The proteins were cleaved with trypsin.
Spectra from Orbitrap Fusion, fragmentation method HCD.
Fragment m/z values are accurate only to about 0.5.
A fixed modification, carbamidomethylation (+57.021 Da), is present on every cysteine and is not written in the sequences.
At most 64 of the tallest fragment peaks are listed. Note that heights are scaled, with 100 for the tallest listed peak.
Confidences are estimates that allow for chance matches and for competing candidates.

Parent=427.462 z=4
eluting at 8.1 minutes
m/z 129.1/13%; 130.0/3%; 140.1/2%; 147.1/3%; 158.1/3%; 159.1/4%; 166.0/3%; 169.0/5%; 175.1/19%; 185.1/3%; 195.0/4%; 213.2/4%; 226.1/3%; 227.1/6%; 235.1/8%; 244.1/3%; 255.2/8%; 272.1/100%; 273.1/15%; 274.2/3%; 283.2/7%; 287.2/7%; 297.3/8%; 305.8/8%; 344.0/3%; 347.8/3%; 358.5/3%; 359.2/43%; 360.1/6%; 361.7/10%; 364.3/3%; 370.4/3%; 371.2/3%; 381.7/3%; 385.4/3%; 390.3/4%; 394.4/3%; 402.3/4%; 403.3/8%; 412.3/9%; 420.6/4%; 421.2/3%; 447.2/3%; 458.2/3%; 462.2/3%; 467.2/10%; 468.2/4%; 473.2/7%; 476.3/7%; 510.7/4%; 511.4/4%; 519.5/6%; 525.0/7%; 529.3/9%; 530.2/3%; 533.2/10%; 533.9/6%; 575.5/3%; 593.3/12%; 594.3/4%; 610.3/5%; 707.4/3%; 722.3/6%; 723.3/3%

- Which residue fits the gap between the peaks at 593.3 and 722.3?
  The spacing of 129.0 matches glutamate (E), whose residue mass is 129.0.

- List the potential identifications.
  1) SRDPHETQNLAADPR - 99%

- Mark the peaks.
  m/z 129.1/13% n/a; 130.0/3% n/a; 140.1/2% n/a; 147.1/3% n/a; 158.1/3% y_1-NH3+; 159.1/4% n/a; 166.0/3% n/a; 169.0/5% n/a; 175.1/19% y_1+; 185.1/3% n/a; 195.0/4% n/a; 213.2/4% n/a; 226.1/3% b_2-H2O+; 227.1/6% b_2-NH3+; 235.1/8% n/a; 244.1/3% b_2+; 255.2/8% y_2-NH3+; 272.1/100% y_2+; 273.1/15% n/a; 274.2/3% n/a; 283.2/7% n/a; 287.2/7% n/a; 297.3/8% n/a; 305.8/8% n/a; 344.0/3% n/a; 347.8/3% n/a; 358.5/3% n/a; 359.2/43% b_3+; 360.1/6% b_3+ isotope; 361.7/10% b_6++; 364.3/3% n/a; 370.4/3% n/a; 371.2/3% n/a; 381.7/3% n/a; 385.4/3% n/a; 390.3/4% n/a; 394.4/3% n/a; 402.3/4% n/a; 403.3/8% b_7-H2O++; 412.3/9% b_7++; 420.6/4% n/a; 421.2/3% n/a; 447.2/3% n/a; 458.2/3% y_4+; 462.2/3% n/a; 467.2/10% b_8-H2O++; 468.2/4% n/a; 473.2/7% n/a; 476.3/7% n/a; 510.7/4% n/a; 511.4/4% n/a; 519.5/6% n/a; 525.0/7% n/a; 529.3/9% y_5+; 530.2/3% y_5+ isotope; 533.2/10% b_9++; 533.9/6% n/a; 575.5/3% n/a; 593.3/12% b_5+; 594.3/4% b_5+ isotope; 610.3/5% n/a; 707.4/3% n/a; 722.3/6% b_6+; 723.3/3% n/a

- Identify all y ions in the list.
  y1, y2, y4 and y5.

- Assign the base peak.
  That peak, m/z 272.1, is y_2+: the last 2 residues (PR), charge 1+.

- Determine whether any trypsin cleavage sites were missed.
  1 missed: after R2.

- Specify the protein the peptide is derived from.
  N-sulfoglucosamine sulfohydrolase (SGSH, A0A8D1R9G2), residues 445 to 459.